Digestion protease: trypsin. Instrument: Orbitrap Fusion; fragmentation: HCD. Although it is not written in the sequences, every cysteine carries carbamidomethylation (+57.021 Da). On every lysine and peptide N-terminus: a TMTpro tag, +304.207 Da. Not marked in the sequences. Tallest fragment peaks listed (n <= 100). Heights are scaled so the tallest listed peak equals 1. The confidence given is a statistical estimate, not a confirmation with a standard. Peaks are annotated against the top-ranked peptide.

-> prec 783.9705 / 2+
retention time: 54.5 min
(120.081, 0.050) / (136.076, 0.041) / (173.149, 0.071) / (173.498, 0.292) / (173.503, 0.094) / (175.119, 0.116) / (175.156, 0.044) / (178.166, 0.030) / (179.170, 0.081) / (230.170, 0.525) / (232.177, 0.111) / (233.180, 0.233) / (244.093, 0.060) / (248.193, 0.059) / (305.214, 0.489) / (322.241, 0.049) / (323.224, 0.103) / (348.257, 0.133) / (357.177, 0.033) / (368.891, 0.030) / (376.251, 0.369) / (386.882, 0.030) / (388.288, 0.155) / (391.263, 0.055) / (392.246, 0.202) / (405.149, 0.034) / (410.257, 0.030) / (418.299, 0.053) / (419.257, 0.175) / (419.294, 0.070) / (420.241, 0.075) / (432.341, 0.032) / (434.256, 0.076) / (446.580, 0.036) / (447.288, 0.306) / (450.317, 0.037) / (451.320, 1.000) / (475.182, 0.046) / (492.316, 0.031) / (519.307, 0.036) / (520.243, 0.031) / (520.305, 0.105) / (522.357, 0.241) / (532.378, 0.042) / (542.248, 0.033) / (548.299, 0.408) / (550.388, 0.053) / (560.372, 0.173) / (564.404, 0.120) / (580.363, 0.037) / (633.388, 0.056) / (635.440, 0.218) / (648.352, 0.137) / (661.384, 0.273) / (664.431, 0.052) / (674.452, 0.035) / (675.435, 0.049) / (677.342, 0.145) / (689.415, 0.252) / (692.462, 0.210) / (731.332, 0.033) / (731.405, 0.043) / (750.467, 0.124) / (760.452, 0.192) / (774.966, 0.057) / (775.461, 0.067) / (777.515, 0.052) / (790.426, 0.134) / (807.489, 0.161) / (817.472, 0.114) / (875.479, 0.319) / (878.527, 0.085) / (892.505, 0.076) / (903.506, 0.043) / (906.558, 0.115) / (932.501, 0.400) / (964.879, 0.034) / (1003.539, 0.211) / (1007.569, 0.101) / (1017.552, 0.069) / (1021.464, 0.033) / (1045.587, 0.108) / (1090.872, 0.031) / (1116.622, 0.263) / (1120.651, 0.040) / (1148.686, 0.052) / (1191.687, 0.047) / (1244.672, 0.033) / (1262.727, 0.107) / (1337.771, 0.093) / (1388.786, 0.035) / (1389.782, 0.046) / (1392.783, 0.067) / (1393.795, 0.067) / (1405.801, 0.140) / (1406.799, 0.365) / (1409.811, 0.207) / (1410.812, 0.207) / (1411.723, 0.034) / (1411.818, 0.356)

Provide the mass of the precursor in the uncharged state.
1565.926 Da, from (m/z − 1.00728) × 2.

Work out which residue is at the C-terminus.
K (lysine).

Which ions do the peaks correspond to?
{"451.320": "y1 +K", "522.357": "y2 +A", "635.440": "y3 +L", "750.467": "y4 +D", "878.527": "y5 +Q", "1007.569": "y6 +E", "1120.651": "y7 +L", "1191.687": "y8 +A", "376.251": "b1 +A", "447.288": "b2 +A", "560.372": "b3 +L", "689.415": "b4 +E", "817.472": "b5 +Q", "932.501": "b6 +D", "1045.587": "b7 +L", "1116.622": "b8 +A", "348.257": "a1", "419.294": "a2", "532.378": "a3", "774.966": "prec-H2O(2+)", "775.461": "prec-NH3(2+)", "357.177": "int QDL", "305.214": "whole tag"}

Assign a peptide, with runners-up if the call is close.
1. AALEQDLAK, confident

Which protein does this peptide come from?
Early endosome antigen 1 (Eea1, A0A8I6AIN6), residues 1232 to 1240.

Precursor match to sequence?
The theoretical value, m/z 783.9710, yields a relative error of -0.6 ppm.

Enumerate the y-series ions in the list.
y1, y2, y3, y4, y5, y6, y7 and y8.